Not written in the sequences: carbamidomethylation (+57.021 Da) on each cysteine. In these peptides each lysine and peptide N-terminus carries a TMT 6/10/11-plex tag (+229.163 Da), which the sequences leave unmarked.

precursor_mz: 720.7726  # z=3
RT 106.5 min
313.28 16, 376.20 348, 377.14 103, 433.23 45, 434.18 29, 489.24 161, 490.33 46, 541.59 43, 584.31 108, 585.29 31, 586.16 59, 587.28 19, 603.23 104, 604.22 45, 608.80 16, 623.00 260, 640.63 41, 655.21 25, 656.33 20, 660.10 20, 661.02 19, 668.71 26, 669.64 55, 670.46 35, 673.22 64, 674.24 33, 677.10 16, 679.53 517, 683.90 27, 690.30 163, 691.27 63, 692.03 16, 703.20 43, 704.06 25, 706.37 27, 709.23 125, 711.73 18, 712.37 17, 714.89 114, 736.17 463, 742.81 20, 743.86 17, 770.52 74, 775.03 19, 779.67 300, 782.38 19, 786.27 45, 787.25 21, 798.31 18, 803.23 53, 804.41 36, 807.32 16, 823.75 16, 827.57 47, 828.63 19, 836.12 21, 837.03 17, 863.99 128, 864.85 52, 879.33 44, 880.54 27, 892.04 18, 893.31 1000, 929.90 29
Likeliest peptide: QLIPVVSDYLLSNLK
P(correct): 99%
Alternatives: n/a
Formula: C95[13C]8H172N20[15N]2O27
Error: -0.5 ppm
Explained intensity: 69%
Bond coverage: 7 of 14
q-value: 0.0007
Measured neutral mass: 2159.296 Da
Order not fixed by the main ion series: Q1-I3, P4-Y9
Fragment assignments: y1 = 376.20; y1 M+1 = 377.14; y2 = 489.24; y2 M+1 = 490.33; b3 = 584.31; y3 = 603.23; y3 M+1 = 604.22; b9²⁺ = 623.00; b10²⁺ = 679.53; y4 = 690.30; y4 M+1 = 691.27; precursor-H2O³⁺ = 714.89; b11²⁺ = 736.17; b12²⁺ = 779.67; b14²⁺ = 893.31

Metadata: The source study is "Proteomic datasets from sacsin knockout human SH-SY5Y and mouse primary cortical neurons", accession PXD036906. This sample is of Mus musculus origin. Digestion was done with trypsin. The experiment used CID for fragmentation. Fragment m/z values are accurate only to about 0.5.